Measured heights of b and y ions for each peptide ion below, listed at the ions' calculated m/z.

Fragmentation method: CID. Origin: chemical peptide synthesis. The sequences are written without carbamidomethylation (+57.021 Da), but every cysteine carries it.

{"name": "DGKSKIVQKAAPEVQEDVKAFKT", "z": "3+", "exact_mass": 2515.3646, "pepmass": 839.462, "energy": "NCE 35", "mzs": [248.160,301.151,315.184,347.218,388.183,395.229,428.748,466.266,469.253,492.795,516.278,528.314,533.282,563.833,582.817,594.361,612.359,629.362,647.338,676.880,693.429,695.864,726.414,728.430,731.383,790.444,808.456,854.965,856.489,894.978,912.479,937.499,944.512,962.013,984.584,1001.054,1026.060,1055.621,1061.579,1065.102,1065.557,1108.618,1126.658,1135.113,1164.626,1172.665,1201.176,1223.711,1293.668,1352.753,1390.721,1451.822,1461.758,1532.796,1579.880,1660.891,1708.923,1788.949,1823.950,1923.018], "intensities": [27,42,5,35,66,60,13,102,48,60,79,98,21,329,40,331,410,97,20,170,351,457,197,204,257,764,221,245,273,62,580,237,720,344,153,472,334,161,331,114,323,651,751,1000,152,6,15,6,45,22,418,23,75,50,6,4,1,1,2,1], "ann": ["y2","b3","b6^2+","y6^2+","b4","y3","b8^2+","y4","y8^2+","b9^2+","b5","b10^2+","y9^2+","b11^2+","y10^2+","y5","b12^2+","b6","y11^2+","b13^2+","y6","y12^2+","b14^2+","b7","y13^2+","b15^2+","y7","b16^2+","b8","y16^2+","b17^2+","y8","y17^2+","b18^2+","b9","y18^2+","b19^2+","b10","b20^2+","y19^2+","y9","y20^2+","b11","b21^2+","y10","y21^2+","y22^2+","b12","y11","b13","y12","b14","y13","y14","b15","y15","b16","y16","b17","b18"]}

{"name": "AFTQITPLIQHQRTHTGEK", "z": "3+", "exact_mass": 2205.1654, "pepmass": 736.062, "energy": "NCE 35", "mzs": [219.113,276.155,286.145,320.160,333.177,434.225,448.219,478.749,547.279,561.303,571.283,611.308,662.351,667.850,672.331,689.878,724.392,759.404,772.918,818.452,823.442,828.432,872.488,879.984,886.981,937.505,944.013,956.491,966.016,985.572,994.537,1030.537,1068.071,1093.550,1113.630,1221.608,1250.689,1544.829], "intensities": [9,7,9,31,18,30,35,14,19,78,35,38,109,57,184,58,626,23,446,44,1000,41,43,656,47,53,358,28,30,56,237,62,13,4,11,1,7,3], "ann": ["b2","y2","y5^2+","b3","y3","y4","b4","y8^2+","y9^2+","b5","y5","y10^2+","b6","y11^2+","y6","b12^2+","y12^2+","b7","y13^2+","b14^2+","y14^2+","y7","b8","y15^2+","b15^2+","b16^2+","y16^2+","y8","b17^2+","b9","y17^2+","b18^2+","y18^2+","y9","b10","y10","b11","y13"]}

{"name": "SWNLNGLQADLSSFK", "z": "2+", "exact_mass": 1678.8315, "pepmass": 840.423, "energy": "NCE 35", "mzs": [274.119,294.181,381.213,384.200,388.162,448.230,468.245,501.246,533.282,581.329,590.304,615.289,646.846,672.310,696.356,703.867,767.393,785.394,796.907,895.452,913.453,984.490,1008.536,1065.557,1099.517,1179.600,1212.601,1292.684,1299.633,1386.665,1406.727,1533.733], "intensities": [134,52,200,4,149,7,311,189,27,286,27,130,18,83,465,349,761,166,66,933,139,98,277,919,103,1000,144,281,95,34,189,72], "ann": ["b2","y2","y3","y7^2+","b3","y8^2+","y4","b4","y10^2+","y5","y11^2+","b5","y12^2+","b6","y6","y13^2+","y7","b7","y14^2+","y8","b8","b9","y9","y10","b10","y11","b11","y12","b12","b13","y13","b14"]}

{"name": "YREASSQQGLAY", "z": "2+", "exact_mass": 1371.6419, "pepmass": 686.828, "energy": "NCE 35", "mzs": [253.118,320.172,347.661,366.202,411.691,423.224,449.214,475.720,504.231,520.251,560.773,596.291,605.297,607.283,679.341,694.315,766.373,822.374,853.405,924.442,950.433,1007.454,1053.485,1120.538,1191.575,1209.586], "intensities": [142,55,1,13,3,37,30,8,35,116,403,1000,11,94,1,35,46,145,41,11,170,62,31,387,41,1], "ann": ["y2","b2","b6^2+","y3","b7^2+","y4","b3","b8^2+","b9^2+","b4","b10^2+","b11^2+","y11^2+","b5","y6","b6","y7","b7","y8","y9","b8","b9","y10","b10","b11","y11"]}

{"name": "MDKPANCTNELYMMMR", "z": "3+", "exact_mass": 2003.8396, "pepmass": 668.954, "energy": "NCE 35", "mzs": [219.104,247.075,272.133,284.624,306.159,366.156,375.170,409.170,422.698,437.200,459.694,487.219,516.716,543.260,544.240,568.240,581.237,594.764,637.779,657.302,674.779,719.310,731.304,767.319,815.846,817.333,844.388,850.351,879.893,915.871,918.381,937.407,973.430,1032.424,1087.473,1161.466,1188.521,1274.550,1348.552], "intensities": [10,28,13,13,91,45,59,9,40,232,38,13,96,45,72,525,260,45,469,201,3,133,1000,28,167,42,395,53,69,78,49,151,140,43,83,36,22,26,2], "ann": ["y3^2+","b2","b5^2+","y4^2+","y2","y5^2+","b3","b7^2+","y6^2+","y3","b8^2+","y7^2+","b9^2+","b5","y8^2+","y4","b10^2+","y9^2+","b11^2+","b6","y10^2+","b12^2+","y5","y12^2+","y13^2+","b7","y6","b14^2+","y14^2+","b15^2+","b8","y15^2+","y7","b9","y8","b10","y9","b11","y10"]}

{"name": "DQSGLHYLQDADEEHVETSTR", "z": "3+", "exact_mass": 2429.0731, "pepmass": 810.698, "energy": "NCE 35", "mzs": [244.093,276.167,297.148,331.125,363.199,388.146,415.212,457.722,464.246,479.733,501.230,544.254,593.289,601.768,614.783,637.286,638.289,672.297,692.357,694.800,736.818,758.829,801.339,801.353,829.416,869.869,896.903,914.437,958.459,965.432,983.924,1021.974,1042.495,1050.485,1077.964,1087.501,1128.488,1157.522,1202.528,1228.559,1273.566,1343.586,1388.592,1472.629,1516.651,1601.671,1629.735,1792.798], "intensities": [22,9,6,6,68,15,183,12,215,88,22,138,694,79,17,630,196,29,583,90,15,56,199,199,386,483,727,192,140,1000,160,63,94,109,12,146,10,337,107,75,75,158,81,55,17,121,31,11], "ann": ["b2","y2","y5^2+","b3","y3","b4","y7^2+","b8^2+","y4","y8^2+","b5","y9^2+","y5","y10^2+","b11^2+","y11^2+","b6","b12^2+","y6","y12^2+","b13^2+","y13^2+","b14^2+","b7","y7","b15^2+","y15^2+","b8","y8","y16^2+","b17^2+","y17^2+","b9","y18^2+","b19^2+","y9","b20^2+","b10","y10","b11","y11","b12","y12","b13","y13","b14","y14","y15"]}

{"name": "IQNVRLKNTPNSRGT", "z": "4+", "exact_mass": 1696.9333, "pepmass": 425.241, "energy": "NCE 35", "mzs": [120.066,167.098,177.087,210.614,242.150,267.635,306.185,316.162,322.866,325.505,333.188,356.193,356.549,362.727,363.200,366.685,388.900,420.220,448.257,455.261,483.796,486.271,507.958,528.957,534.263,534.320,544.296,611.362,622.347,631.316,671.881,683.383,724.446,728.903,732.363,789.945,846.406,852.541,974.501], "intensities": [1,1,1,1,30,1,3,48,1,1,4,14,14,3,2,7,13,14,21,4,4,560,1,1000,33,33,8,6,1,36,3,1,1,2,4,1,4,1,1], "ann": ["y1","y3^2+","y2","y4^2+","b2","y5^2+","b5^2+","y6^2+","b8^3+","y9^3+","y3","b3","b9^3+","b6^2+","y10^3+","y7^2+","b10^3+","y4","y12^3+","b4","b8^2+","y13^3+","b13^3+","y14^3+","y5","b9^2+","y10^2+","b5","y11^2+","y6","y12^2+","b12^2+","b6","y13^2+","y7","b14^2+","y8","b7","y9"]}

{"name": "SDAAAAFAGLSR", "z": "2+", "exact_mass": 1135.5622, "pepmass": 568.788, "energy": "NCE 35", "mzs": [175.119,203.066,262.151,274.103,345.140,361.203,375.235,396.722,416.178,432.240,432.257,467.759,487.215,503.294,525.272,634.283,650.362,705.320,721.399,762.342,792.436,863.473,875.426,934.510,962.458], "intensities": [52,56,230,197,218,2,178,6,354,1000,1000,107,466,604,7,342,860,629,811,139,509,129,252,63,109], "ann": ["y1","b2","y2","b3","b4","y7^2+","y3","y8^2+","b5","y9^2+","y4","y10^2+","b6","y5","y11^2+","b7","y6","b8","y7","b9","y8","y9","b10","y10","b11"]}

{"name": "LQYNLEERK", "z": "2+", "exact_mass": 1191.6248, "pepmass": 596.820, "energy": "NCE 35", "mzs": [242.150,281.153,303.214,337.695,394.717,405.213,432.257,476.248,519.256,523.767,540.278,561.299,632.340,674.383,761.383,788.426,890.425,951.489,1046.526,1079.548], "intensities": [256,1,150,2,10,56,187,371,37,41,229,199,47,152,45,311,51,1000,80,12], "ann": ["b2","y4^2+","y2","y5^2+","y6^2+","b3","y3","y7^2+","b4","b8^2+","y8^2+","y4","b5","y5","b6","y6","b7","y7","b8","y8"]}

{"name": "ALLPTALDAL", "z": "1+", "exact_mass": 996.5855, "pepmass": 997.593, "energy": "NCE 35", "mzs": [395.265,496.313,502.287,567.350,603.335,680.434,700.388,795.461,813.472,866.498], "intensities": [8,32,16,247,15,276,1000,344,416,820], "ann": ["b4","b5","y5","b6","y6","b7","y7","b8","y8","b9"]}

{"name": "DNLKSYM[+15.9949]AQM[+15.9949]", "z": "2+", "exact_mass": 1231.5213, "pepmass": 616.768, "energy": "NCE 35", "mzs": [230.077,294.112,343.161,361.179,365.149,434.697,445.691,470.216,471.256,502.233,512.184,534.245,558.288,559.254,675.248,721.352,762.280,868.387,890.375,939.424,1003.459,1067.483,1117.502], "intensities": [192,135,286,8,400,70,16,65,188,117,304,142,210,132,155,620,730,759,381,389,125,1000,2], "ann": ["b2","y2","b3","b6^2+","y3","b7^2+","y7^2+","b8^2+","b4","y8^2+","y4","b9^2+","b5","y9^2+","y5","b6","y6","b7","y7","b8","y8","b9","y9"]}